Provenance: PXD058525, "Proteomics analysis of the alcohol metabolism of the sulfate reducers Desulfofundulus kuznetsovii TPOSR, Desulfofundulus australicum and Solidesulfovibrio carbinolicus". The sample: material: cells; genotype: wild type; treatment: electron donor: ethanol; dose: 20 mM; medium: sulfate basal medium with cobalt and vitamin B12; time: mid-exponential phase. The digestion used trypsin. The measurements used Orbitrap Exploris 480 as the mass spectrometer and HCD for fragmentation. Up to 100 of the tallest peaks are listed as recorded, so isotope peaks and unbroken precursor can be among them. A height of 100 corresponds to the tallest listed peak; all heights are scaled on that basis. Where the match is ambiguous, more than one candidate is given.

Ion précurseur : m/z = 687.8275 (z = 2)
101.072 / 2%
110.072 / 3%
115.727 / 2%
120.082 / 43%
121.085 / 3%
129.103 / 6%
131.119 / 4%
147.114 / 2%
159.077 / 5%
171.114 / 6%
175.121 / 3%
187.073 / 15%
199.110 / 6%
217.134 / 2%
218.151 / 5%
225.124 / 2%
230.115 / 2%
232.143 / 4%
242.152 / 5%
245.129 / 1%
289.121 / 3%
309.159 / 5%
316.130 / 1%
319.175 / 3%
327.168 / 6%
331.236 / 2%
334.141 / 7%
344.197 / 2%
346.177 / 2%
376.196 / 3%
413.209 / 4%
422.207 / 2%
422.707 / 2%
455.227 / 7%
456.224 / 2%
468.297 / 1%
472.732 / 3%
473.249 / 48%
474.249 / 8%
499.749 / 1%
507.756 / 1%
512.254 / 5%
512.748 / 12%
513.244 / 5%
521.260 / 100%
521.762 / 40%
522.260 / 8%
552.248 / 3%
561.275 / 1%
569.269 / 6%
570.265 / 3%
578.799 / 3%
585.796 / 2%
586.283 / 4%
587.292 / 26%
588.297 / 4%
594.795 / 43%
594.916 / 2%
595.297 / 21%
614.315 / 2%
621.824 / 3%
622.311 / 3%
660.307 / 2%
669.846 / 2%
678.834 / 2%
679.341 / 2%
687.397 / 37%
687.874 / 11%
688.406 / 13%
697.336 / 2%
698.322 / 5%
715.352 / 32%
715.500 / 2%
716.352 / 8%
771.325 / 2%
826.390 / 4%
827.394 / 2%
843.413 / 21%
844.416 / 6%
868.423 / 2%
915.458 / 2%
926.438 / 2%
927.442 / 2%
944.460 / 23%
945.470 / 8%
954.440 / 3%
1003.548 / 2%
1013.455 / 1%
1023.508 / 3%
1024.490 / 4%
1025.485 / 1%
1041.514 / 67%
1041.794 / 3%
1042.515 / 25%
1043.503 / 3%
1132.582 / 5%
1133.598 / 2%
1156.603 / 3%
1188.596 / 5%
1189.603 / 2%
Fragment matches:
  521.260 y10^2+
  1041.514 y10
  473.249 y5
  120.082 immonium F
  594.795 y11^2+
  521.762 y10^2+ 13C
  715.352 y7
  587.292 y6
  1042.515 y10 13C
  944.460 y9
  595.297 y11^2+ 13C
  843.413 y8
  187.073 b2
  512.748 y10-17^2+
  945.470 y9 13C
  474.249 y5 13C
  522.260 y10^2+ 13C2
  716.352 y7 13C
  334.141 b3
  455.227 int. PTQQ
  199.110 int. PT
  844.416 y8 13C
  569.269 int. PTQQN
  327.168 int. PTQ
  171.114 int. PT-28
  512.254 y10-18^2+
  159.077 a2
  698.322 y7-17
  309.159 int. PTQ-18
  826.390 y8-17
  588.297 y6 13C
  232.143 y2
  413.209 y8-18^2+
  586.283 y11-17^2+
  1024.490 y10-17
  472.732 y9^2+
  175.121 y1
  319.175 y3
  1023.508 y10-18
  376.196 y4
  570.265 y6-17
  121.085 immonium F 13C
  456.224 y5-17
  217.134 int. FP-28
  230.115 int. TQ
  101.072 immonium Q
  422.207 y8^2+
  585.796 y11-18^2+
  827.394 y8-17 13C
  697.336 y7-18
  660.307 b6
  346.177 int. FPT
  316.130 b3-18
  245.129 int. FP
  1025.485 y10-17 13C
Interpretation: GEFPTQQNPGSGR (confident)
Formula: C57H87N19O21
Calculated monoisotopic mass: 1373.6324 Da
Error: +5.9 ppm
Explained intensity: 80%
Protein: Adenylosuccinate synthetase (purA, A0A4P6HPE7)
Location: 2-14